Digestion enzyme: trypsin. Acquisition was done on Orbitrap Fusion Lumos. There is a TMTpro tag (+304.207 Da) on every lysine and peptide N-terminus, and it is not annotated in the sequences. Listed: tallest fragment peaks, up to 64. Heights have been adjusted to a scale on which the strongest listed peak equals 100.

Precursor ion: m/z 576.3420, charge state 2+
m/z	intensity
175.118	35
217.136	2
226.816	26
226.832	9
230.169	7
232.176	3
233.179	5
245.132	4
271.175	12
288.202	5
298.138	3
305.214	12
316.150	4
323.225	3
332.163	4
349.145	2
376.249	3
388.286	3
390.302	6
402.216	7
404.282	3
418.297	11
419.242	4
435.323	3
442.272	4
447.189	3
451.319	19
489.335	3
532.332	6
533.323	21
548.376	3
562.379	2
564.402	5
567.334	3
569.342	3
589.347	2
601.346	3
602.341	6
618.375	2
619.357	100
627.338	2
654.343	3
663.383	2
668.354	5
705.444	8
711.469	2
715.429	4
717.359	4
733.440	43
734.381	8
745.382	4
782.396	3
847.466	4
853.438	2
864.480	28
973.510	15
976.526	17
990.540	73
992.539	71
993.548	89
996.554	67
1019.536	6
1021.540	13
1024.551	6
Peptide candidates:
* LDSLMLR (99%)
Modified residues: only the fixed ones | Chemical formula: C44[13C]7H91N11[15N]2O14S | Monoisotopic mass: 1150.6705 Da | Cleavages seen: 5 of 6
Marked peaks:
175.118	35	y1
217.136	2	none
226.816	26	none
226.832	9	none
230.169	7	none
232.176	3	none
233.179	5	none
245.132	4	none
271.175	12	y2-NH3
288.202	5	y2
298.138	3	internal DSL-H2O
305.214	12	whole tag
316.150	4	internal DSL
323.225	3	none
332.163	4	internal SLM
349.145	2	none
376.249	3	none
388.286	3	none
390.302	6	a1
402.216	7	y3-NH3
404.282	3	none
418.297	11	b1
419.242	4	y3
435.323	3	none
442.272	4	none
447.189	3	internal DSLM
451.319	19	none
489.335	3	none
532.332	6	none
533.323	21	b2
548.376	3	none
562.379	2	none
564.402	5	none
567.334	3	p-H2O^2
569.342	3	none
589.347	2	none
601.346	3	y5-H2O
602.341	6	b3-H2O
618.375	2	none
619.357	100	y5
627.338	2	none
654.343	3	none
663.383	2	none
668.354	5	none
705.444	8	a4
711.469	2	none
715.429	4	b4-H2O
717.359	4	y6-NH3
733.440	43	b4
734.381	8	y6
745.382	4	none
782.396	3	none
847.466	4	none
853.438	2	none
864.480	28	b5
973.510	15	none
976.526	17	none
990.540	73	none
992.539	71	none
993.548	89	none
996.554	67	none
1019.536	6	none
1021.540	13	none
1024.551	6	none